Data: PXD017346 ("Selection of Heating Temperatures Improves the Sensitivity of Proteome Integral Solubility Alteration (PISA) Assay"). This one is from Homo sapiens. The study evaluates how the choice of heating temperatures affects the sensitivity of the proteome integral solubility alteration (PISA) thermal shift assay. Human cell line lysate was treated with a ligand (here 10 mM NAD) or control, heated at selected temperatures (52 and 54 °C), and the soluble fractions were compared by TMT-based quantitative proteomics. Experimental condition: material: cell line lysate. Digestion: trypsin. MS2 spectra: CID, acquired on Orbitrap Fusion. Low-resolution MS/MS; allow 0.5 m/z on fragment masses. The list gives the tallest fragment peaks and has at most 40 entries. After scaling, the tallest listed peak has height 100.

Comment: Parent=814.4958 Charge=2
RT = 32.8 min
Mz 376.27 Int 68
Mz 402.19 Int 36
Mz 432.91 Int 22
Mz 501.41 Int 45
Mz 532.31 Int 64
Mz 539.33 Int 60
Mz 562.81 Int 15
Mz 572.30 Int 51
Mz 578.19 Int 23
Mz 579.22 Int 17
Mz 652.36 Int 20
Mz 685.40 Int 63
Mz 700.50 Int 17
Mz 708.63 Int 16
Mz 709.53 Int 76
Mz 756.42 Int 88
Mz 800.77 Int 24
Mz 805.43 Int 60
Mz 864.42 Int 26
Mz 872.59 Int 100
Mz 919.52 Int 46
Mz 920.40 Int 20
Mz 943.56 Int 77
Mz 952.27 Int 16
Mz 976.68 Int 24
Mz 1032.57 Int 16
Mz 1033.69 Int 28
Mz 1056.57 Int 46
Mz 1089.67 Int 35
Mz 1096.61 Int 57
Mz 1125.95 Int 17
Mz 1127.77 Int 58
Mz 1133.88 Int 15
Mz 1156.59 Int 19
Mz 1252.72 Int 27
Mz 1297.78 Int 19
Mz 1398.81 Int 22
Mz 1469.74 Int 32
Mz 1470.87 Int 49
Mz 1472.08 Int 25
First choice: [+229.1629]-TAVALAYGIYK[+229.1629] (secure, 99%)
Chemical formula: C72[13C]8H128N14[15N]2O19
Precursor mass error: +1.2 ppm
Backbone bonds with an ion: 10 of 10
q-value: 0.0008
Termini: one end was not made by the enzyme
Assigned peaks: 376.27 -> y1, 539.33 -> y2, 652.36 -> y3, 709.53 -> y4, 872.59 -> y5, 943.56 -> y6, 1056.57 -> y7, 1127.77 -> y8, 1297.78 -> y10, 402.19 -> b2, 501.41 -> b3, 572.30 -> b4, 685.40 -> b5, 756.42 -> b6, 919.52 -> b7, 976.68 -> b8, 1089.67 -> b9, 1252.72 -> b10, 805.43 -> precursor-H2O 2+, 920.40 -> b7 isotope